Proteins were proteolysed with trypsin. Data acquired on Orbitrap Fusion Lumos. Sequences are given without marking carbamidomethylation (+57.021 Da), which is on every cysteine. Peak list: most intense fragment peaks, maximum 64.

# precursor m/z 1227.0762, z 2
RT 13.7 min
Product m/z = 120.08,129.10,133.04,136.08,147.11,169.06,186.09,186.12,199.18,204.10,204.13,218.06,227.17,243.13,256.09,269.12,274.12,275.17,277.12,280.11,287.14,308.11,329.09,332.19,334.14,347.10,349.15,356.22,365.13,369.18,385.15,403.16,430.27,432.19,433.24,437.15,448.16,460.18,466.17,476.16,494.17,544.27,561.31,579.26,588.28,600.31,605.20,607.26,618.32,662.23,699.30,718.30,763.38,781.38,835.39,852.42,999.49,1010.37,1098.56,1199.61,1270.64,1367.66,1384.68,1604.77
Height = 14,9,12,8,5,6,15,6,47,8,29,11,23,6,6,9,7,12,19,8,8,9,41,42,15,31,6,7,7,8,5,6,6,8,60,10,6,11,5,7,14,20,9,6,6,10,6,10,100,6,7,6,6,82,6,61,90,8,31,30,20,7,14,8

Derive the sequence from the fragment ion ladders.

The uncharged mass of the precursor at m/z 1227.0762 (2+) is 2452.138 Da.

y ions read from the C-terminal end; the starting point is water plus a proton (19.018):
y1 147.11: +128.09 = K
y2 204.13: +57.02 = G
y3 275.17: +71.04 = A
y4 332.19: +57.02 = G
y5 433.24: +101.05 = T
y7 618.32: +185.08 = perhaps A + N, or G + Q (order unknown)
y8 781.38: +163.06 = Y
y9 852.42: +71.04 = A
y10 999.49: +147.07 = F
y11 1098.56: +99.07 = V
y12 1199.61: +101.05 = T
y13 1270.64: +71.03 = A
y14 1384.68: +114.04 = N
y16 1604.77: +220.09 = perhaps G + Y (order unknown)
Gap from the last y ion to MH+: 848.38 = a stretch of undetermined residues

b-ion series, N-terminus onward, starting at 1.007 (a proton):
b2 227.17: +226.16 = maybe L/I + L/I
b3 356.22: +129.05 = E

Between the cleavages of b 356.22 and y 1604.77, by the precursor mass: 493.16 = a stretch of undetermined residues

Result: (226.16 Da)E(493.16 Da)(220.09 Da)NATVFAY(185.08 Da)TGAGK, incomplete where a mass is shown.

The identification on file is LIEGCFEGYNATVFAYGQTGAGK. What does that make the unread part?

- LI: calculated 226.168, observed 226.16
- GC(cam)FE: calculated 493.163, observed 493.16
- GY: calculated 220.085, observed 220.09
- GQ: calculated 185.080, observed 185.08
Calculated mass 2452.137 Da; observed 2452.138 Da.

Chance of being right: 0.99
Ions assigned: immonium F at 120.08; y1-H2O at 129.10; immonium C(cam) at 133.04; immonium Y at 136.08; y1 at 147.11; internal NA at 186.09; y2-H2O at 186.12; a2 at 199.18; y2 at 204.13; internal GC at 218.06; b2 at 227.17; internal IE at 243.13; internal NAT-H2O at 269.12; y3 at 275.17; internal FE at 277.12; internal CF-CO at 280.11; internal NAT at 287.14; internal CF at 308.11; internal EGC-H2O at 329.09; y4 at 332.19; internal FEG at 334.14; internal EGC at 347.10; internal YNA at 349.15; b3 at 356.22; internal GCF at 365.13; y5 at 433.24; internal CFE at 437.15; internal IEGC at 460.18; internal EGCF at 494.17; y6-NH3 at 544.27; y12++ at 600.31; y7 at 618.32; y8-H2O at 763.38; y8 at 781.38; y9-NH3 at 835.39; y9 at 852.42; y10 at 999.49; y11 at 1098.56; y12 at 1199.61; y13 at 1270.64; y14-NH3 at 1367.66; y14 at 1384.68; y16 at 1604.77